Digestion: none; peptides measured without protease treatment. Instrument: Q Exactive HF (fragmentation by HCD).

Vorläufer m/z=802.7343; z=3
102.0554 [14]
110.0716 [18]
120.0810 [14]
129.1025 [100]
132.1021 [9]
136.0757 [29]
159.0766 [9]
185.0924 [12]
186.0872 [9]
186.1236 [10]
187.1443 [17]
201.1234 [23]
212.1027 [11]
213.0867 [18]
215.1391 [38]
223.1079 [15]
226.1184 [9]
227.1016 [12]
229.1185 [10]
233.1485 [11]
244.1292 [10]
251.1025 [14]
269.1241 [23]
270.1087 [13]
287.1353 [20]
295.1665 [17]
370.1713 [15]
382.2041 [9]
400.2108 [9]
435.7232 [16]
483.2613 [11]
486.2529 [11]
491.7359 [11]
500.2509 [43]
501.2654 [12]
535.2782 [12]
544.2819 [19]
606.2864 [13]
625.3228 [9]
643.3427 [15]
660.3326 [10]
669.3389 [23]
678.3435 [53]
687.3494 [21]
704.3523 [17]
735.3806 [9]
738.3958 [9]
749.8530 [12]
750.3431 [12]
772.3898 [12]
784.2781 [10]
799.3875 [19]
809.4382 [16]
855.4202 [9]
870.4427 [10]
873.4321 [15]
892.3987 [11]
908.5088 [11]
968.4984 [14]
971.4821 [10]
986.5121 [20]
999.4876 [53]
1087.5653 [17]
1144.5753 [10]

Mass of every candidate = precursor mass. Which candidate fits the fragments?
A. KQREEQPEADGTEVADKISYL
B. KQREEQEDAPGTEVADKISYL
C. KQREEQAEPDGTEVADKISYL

Pick C, KQREEQAEPDGTEVADKISYL. Matches (b and y ions) = 11 for A, 11 for B and 16 for C.

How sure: 99%
Peak identities:
ion	m/z
b8	999.4876
b8++	500.2509
Y immonium	136.0757
b14++	799.3875
y13++	704.3523
y2	295.1665
b7++	435.7232
y7	809.4382
b2-H2O++	120.0810
E immonium	102.0554
b10++	606.2864
int(PDG)	270.1087
b13++	749.8530
y8	908.5088
b16++	892.3987
b8-NH3++	491.7359
b7	870.4427
b6++	400.2108
y1	132.1021
y3	382.2041
y6	738.3958